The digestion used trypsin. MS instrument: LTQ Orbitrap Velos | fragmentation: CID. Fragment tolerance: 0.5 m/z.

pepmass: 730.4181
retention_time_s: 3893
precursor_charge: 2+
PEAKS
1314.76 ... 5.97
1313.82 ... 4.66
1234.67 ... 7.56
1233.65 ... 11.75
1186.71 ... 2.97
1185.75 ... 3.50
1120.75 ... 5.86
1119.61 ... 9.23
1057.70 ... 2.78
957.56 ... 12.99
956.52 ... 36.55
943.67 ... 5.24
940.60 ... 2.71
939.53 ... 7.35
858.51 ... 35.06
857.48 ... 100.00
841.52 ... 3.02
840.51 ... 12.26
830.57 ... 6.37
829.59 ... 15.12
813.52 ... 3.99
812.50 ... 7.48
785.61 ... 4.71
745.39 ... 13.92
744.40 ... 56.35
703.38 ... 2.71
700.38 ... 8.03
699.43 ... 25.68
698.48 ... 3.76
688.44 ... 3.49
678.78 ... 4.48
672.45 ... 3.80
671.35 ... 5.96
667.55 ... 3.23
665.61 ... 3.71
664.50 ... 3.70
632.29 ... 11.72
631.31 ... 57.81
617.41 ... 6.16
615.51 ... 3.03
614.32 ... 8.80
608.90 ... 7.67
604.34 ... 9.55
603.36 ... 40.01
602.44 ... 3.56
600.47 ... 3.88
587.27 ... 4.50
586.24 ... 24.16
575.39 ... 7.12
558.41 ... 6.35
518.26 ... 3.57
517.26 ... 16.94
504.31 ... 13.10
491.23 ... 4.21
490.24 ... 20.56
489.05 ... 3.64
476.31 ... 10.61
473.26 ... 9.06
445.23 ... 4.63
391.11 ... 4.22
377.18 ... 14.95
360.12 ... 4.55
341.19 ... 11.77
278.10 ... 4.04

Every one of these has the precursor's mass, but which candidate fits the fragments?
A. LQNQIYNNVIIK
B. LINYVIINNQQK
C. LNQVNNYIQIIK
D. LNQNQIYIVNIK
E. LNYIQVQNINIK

Result: B, LINYVIINNQQK.

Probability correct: 0.99
Fragment ions: 341.19 b3, 476.31 a4, 504.31 b4, 517.26 y4, 518.26 y4 13C, 575.39 a5, 586.24 b5-NH3, 587.27 b5-NH3 13C, 603.36 b5, 604.34 b5 13C, 614.32 y5-NH3, 615.51 y5-NH3 13C, 617.41 y10++, 631.31 y5, 632.29 y5 13C, 688.44 a6, 698.48 b6-H2O, 699.43 b6-NH3, 700.38 b6-NH3 13C, 744.40 y6, 745.39 y6 13C, 812.50 b7-NH3, 813.52 b7-NH3 13C, 829.59 b7, 830.57 b7 13C, 840.51 y7-NH3, 841.52 y7-NH3 13C, 857.48 y7, 858.51 y7 13C, 939.53 y8-NH3, 940.60 y8-NH3 13C, 943.67 b8, 956.52 y8, 957.56 y8 13C, 1057.70 b9, 1119.61 y9, 1120.75 y9 13C, 1185.75 b10, 1186.71 b10 13C, 1233.65 y10, 1234.67 y10 13C, 1313.82 b11